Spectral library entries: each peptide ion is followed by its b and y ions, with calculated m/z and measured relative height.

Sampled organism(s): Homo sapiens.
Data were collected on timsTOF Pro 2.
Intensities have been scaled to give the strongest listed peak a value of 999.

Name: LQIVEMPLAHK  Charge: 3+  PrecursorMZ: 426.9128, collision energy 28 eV
(924.522,435) = b8
(924.497,717) = y8
(825.429,375) = y7
(714.385,296) = b6
(696.386,666) = y6
(583.345,92) = b5
(565.346,190) = y5
(468.293,328) = y4
(454.302,444) = b4
(413.218,398) = y7(2+)
(355.234,513) = b3
(355.209,999) = y3
(284.172,398) = y2
(242.150,351) = b2

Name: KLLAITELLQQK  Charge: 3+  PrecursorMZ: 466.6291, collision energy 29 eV
(882.566,574) = b8
(859.488,561) = y7
(769.482,819) = b7
(758.441,387) = y6
(640.439,348) = b6
(629.398,342) = y5
(539.392,541) = b5
(516.314,999) = y4
(426.307,586) = b4
(403.230,612) = y3
(355.270,561) = b3

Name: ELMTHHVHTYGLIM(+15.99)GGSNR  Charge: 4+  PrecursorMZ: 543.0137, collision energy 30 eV
(749.340,250) = b6
(710.854,452) = y13(2+)
(710.346,999) = b12(2+)
(653.804,473) = b11(2+)
(637.272,319) = y6
(612.281,308) = b5
(490.237,500) = y5
(433.215,393) = y4

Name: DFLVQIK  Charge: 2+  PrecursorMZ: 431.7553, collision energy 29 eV
(747.476,249) = y6
(600.408,385) = y5
(487.324,999) = y4
(475.255,542) = b4
(388.255,518) = y3
(376.187,583) = b3
(263.103,262) = b2
(260.197,379) = y2

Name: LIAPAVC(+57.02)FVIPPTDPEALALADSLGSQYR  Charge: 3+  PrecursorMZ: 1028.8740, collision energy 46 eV
(1364.717,409) = y13
(1293.680,298) = y12
(1181.675,199) = b11
(1180.610,368) = y22(2+)
(1180.596,275) = y11
(1109.559,240) = y10
(1084.622,321) = b10
(1001.000,467) = y19(2+)
(996.474,543) = y9
(971.538,350) = b9
(952.473,567) = y18(2+)
(925.437,999) = y8
(872.470,415) = b8
(810.410,631) = y7
(795.910,713) = y15(2+)
(725.401,263) = b7
(723.378,257) = y6
(647.344,105) = y12(2+)
(610.294,538) = y5
(590.801,648) = y11(2+)
(565.371,602) = b6
(553.273,730) = y4
(466.241,315) = y3
(395.265,608) = b4
(338.182,514) = y2